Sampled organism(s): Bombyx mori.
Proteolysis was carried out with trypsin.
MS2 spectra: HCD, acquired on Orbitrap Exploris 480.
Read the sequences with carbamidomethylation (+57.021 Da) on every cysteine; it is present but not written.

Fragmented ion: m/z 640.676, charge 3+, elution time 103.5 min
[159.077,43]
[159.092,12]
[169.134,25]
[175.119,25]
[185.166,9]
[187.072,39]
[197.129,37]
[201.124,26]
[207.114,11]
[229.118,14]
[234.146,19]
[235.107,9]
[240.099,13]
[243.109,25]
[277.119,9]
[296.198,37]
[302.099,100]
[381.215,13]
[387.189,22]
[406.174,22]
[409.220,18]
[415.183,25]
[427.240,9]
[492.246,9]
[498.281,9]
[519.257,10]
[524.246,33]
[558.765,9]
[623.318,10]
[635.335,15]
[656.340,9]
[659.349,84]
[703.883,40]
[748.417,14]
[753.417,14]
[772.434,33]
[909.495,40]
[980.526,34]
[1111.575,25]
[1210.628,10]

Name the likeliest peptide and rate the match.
{"DADIVPVVMAHLPAGTSAR": 0.90}

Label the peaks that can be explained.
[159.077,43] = a2
[159.092,12] = none
[169.134,25] = VP-CO internal
[175.119,25] = y1
[185.166,9] = none
[187.072,39] = b2
[197.129,37] = VP internal
[201.124,26] = DI-CO internal
[207.114,11] = none
[229.118,14] = DI internal
[234.146,19] = none
[235.107,9] = none
[240.099,13] = none
[243.109,25] = none
[277.119,9] = none
[296.198,37] = VPV internal
[302.099,100] = b3
[381.215,13] = none
[387.189,22] = a4
[406.174,22] = none
[409.220,18] = none
[415.183,25] = b4
[427.240,9] = PVVM internal
[492.246,9] = none
[498.281,9] = none
[519.257,10] = none
[524.246,33] = none
[558.765,9] = none
[623.318,10] = none
[635.335,15] = PVVMAH internal
[656.340,9] = none
[659.349,84] = y7
[703.883,40] = y14^2
[748.417,14] = none
[753.417,14] = y15^2
[772.434,33] = y8
[909.495,40] = y9
[980.526,34] = y10
[1111.575,25] = y11
[1210.628,10] = y12

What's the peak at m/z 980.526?
That's y10 at m/z 980.526, in other words the last 10 residues (AHLPAGTSAR), charge 1+.

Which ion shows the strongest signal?
The annotation at m/z 302.099 is b3, which stands for the first 3 residues (DAD), charge 1+.

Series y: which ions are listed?
y1, y7, y8, y9, y10, y11, y12, y14 and y15.